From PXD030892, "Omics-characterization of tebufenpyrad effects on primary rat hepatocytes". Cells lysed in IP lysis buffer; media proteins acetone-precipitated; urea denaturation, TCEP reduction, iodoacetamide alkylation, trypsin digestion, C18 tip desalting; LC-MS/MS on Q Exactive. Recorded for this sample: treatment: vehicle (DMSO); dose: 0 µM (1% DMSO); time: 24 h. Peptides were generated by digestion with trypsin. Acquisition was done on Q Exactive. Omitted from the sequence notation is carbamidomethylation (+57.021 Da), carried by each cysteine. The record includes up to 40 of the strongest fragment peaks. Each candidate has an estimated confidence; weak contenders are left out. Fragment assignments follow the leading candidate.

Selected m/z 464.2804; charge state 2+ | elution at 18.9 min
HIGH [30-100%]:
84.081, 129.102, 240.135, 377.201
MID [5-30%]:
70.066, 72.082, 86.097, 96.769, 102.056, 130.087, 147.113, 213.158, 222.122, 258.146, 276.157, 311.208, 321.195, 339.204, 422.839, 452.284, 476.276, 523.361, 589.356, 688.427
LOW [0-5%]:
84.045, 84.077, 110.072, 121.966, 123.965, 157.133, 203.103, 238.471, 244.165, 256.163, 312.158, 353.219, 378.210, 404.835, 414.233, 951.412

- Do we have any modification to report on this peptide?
  Yes, record cyclisation to pyroglutamate on the N-terminus.

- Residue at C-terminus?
  Residue: lysine (K).

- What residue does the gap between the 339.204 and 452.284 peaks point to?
  That is a gap of 113.080, so it matches leucine or isoleucine (L/I) (residue mass 113.084).

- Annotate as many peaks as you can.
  [(147.113, "y1 +K"), (276.157, "y2 +E"), (377.201, "y3 +T"), (476.276, "y4 +V"), (589.356, "y5 +L"), (688.427, "y6 +V"), (240.135, "b2 +[-17.0265]-QK"), (339.204, "b3 +V"), (452.284, "b4 +L"), (129.102, "y1-H2O"), (130.087, "y1-NH3"), (258.146, "y2-H2O"), (222.122, "b2-H2O"), (321.195, "b3-H2O"), (84.045, "a1"), (311.208, "a3"), (213.158, "VL internal"), (72.082, "imm. V"), (84.081, "imm. K-NH3"), (86.097, "imm. L/I"), (102.056, "imm. E")]

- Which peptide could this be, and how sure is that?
  - [-17.0265]-QKVLVTEK: almost certain, 99%

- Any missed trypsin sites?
  Yes, 1: after K2.

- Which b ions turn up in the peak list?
  b2, b3 and b4.

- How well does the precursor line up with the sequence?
  +2.8 ppm, based on a calculated m/z of 464.2791.